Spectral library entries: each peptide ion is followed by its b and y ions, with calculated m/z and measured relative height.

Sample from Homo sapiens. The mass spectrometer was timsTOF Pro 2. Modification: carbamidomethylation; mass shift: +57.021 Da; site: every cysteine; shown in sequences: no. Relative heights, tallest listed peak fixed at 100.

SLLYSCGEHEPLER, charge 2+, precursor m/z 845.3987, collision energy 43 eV
477.271 22 b4
514.298 33 y4
643.341 4 y5
780.400 100 y6
909.442 26 y7
966.464 22 y8
1126.495 13 y9
1176.499 35 b10
1213.527 21 y10

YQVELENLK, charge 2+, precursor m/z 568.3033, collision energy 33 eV
292.129 24 b2
374.240 70 y3
391.198 65 b3
503.282 41 y4
520.240 38 b4
616.366 48 y5
745.409 90 y6
762.367 76 b6
844.477 100 y7
972.536 29 y8

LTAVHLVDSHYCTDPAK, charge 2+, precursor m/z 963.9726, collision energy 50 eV
315.203 100 y3
430.230 29 y4
522.303 42 b5
635.388 77 b6
734.456 30 b7
849.483 43 b8
936.515 47 b9
1073.574 50 b10
1078.462 60 y9
1292.558 58 y11
1542.701 37 y13

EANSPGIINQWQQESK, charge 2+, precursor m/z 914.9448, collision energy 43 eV
402.162 78 b4
491.246 64 y4
619.305 73 y5
669.320 66 b7
782.404 100 b8
805.384 77 y6
933.442 43 y7
1047.485 60 y8
1160.569 46 y9
1273.654 40 y10

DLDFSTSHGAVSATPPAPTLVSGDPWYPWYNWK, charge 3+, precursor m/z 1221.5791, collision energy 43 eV
333.192 63 y2
344.145 50 b3
447.235 41 y3
610.298 21 y4
621.790 79 y8^2+
670.317 62 y9^2+
743.844 73 b15^2+
796.378 61 y5
827.889 42 b17^2+
849.391 47 y13^2+
876.415 33 b18^2+
893.430 100 y6
903.384 57 b8
926.939 88 b19^2+
960.406 12 b9
983.481 76 b20^2+
1004.983 82 y16^2+
1033.016 52 b21^2+
1056.494 74 y7
1130.511 32 b11
1137.555 69 y19^2+
1188.078 38 y20^2+
1217.543 17 b12
1223.597 71 y21^2+
1242.573 38 y8
1267.113 55 y22^2+
1288.580 42 b13
1339.626 54 y9
1385.653 70 b27^2+
1389.628 25 b14
1454.653 46 y10
1486.681 43 b15
1511.674 20 y11
1598.706 29 y12
1654.771 55 b17
1697.775 36 y13

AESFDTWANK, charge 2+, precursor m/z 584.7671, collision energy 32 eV
332.193 89 y3
518.272 71 y4
619.320 48 y5
734.347 75 y6
881.415 100 y7
968.447 87 y8
1022.421 58 b9
1097.490 61 y9

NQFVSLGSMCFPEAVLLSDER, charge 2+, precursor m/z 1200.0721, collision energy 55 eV
390.177 100 b3
489.246 96 b4
506.221 20 y4
576.278 93 b5
689.362 82 b6
1128.589 85 y10
1275.658 39 y11
1435.689 36 y12

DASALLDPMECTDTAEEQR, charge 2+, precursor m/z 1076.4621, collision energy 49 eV
274.103 30 b3
303.178 35 y2
345.140 37 b4
432.220 32 y3
458.225 100 b5
561.263 29 y4
571.309 43 b6
632.300 23 y5
686.336 71 b7
733.348 35 y6
783.388 7 b8
848.374 19 y7
914.429 22 b9
949.422 46 y8
1043.471 9 b10
1109.453 29 y9
1238.495 35 y10
1304.550 28 b12
1369.536 12 y11
1466.589 52 y12
1520.624 38 b14
1581.616 49 y13
1591.661 18 b15
1694.700 23 y14

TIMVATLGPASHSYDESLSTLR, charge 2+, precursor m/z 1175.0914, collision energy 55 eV
516.285 100 b5
617.333 60 b6
787.438 91 b8
955.528 47 b10
1562.745 79 y14

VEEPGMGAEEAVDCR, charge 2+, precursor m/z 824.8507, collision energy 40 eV
335.150 77 y2
358.161 49 b3
450.177 62 y3
512.235 41 b5
549.245 20 y4
620.282 51 y5
643.276 73 b6
700.297 36 b7
749.325 64 y6
771.334 6 b8
878.367 84 y7
949.404 43 y8
1006.426 100 y9
1199.525 39 b12
1291.541 79 y12

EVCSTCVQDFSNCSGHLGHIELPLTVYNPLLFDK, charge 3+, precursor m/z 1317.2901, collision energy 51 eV
522.292 100 y4
732.429 37 y6
737.259 46 b6
836.328 77 b7
964.386 47 b8
1079.413 24 b9
1108.604 53 y9
1110.115 49 y19^2+
1266.041 71 b22^2+
1607.306 34 y28^2+

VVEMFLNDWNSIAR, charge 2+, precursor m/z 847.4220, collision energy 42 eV
328.187 52 b3
359.240 30 y3
446.272 48 y4
459.227 32 b4
560.315 39 y5
606.296 57 b5
746.394 81 y6
833.423 18 b7
861.421 51 y7
948.450 33 b8
975.464 54 y8
1088.548 100 y9
1235.617 35 y10
1366.657 22 y11
1495.700 26 y12

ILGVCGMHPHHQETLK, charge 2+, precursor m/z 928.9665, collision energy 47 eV
284.197 100 b3
383.265 57 b4
490.287 82 y4
755.405 17 y6
868.417 55 b8
892.464 48 y7
989.516 62 y8

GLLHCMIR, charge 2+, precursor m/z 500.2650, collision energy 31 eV
419.243 36 y3
579.274 100 y4
581.286 40 b5
716.333 58 y5
829.417 27 y6